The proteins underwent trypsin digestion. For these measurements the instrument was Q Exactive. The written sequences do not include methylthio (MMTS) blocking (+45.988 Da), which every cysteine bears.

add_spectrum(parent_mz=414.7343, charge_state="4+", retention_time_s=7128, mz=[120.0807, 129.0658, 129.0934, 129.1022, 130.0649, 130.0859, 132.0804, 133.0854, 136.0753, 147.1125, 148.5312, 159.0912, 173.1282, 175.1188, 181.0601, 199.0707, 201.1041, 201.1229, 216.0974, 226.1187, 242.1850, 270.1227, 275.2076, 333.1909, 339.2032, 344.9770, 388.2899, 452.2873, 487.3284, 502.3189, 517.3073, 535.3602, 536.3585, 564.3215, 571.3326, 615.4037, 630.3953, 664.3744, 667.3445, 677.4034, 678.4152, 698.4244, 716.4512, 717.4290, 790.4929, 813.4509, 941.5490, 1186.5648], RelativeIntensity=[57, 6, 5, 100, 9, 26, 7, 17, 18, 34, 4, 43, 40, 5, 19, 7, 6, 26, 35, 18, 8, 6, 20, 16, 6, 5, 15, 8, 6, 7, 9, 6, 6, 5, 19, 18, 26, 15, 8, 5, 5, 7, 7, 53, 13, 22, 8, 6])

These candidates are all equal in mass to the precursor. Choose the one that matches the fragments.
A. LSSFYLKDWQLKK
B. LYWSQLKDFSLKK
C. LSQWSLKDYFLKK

Candidate C.

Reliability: high
Interpreted peaks: {"147.1125": "y_1", "275.2076": "y_2", "388.2899": "y_3", "535.3602": "y_4", "698.4244": "y_5", "813.4509": "y_6", "941.5490": "y_7", "571.3326": "y_9++", "664.3744": "y_10++", "201.1229": "b_2", "129.1022": "y_1-H2O", "130.0859": "y_1-NH3", "173.1282": "a_2", "216.0974": "SQ internal", "242.1850": "LK internal", "120.0807": "F immonium", "136.0753": "Y immonium", "159.0912": "W immonium"}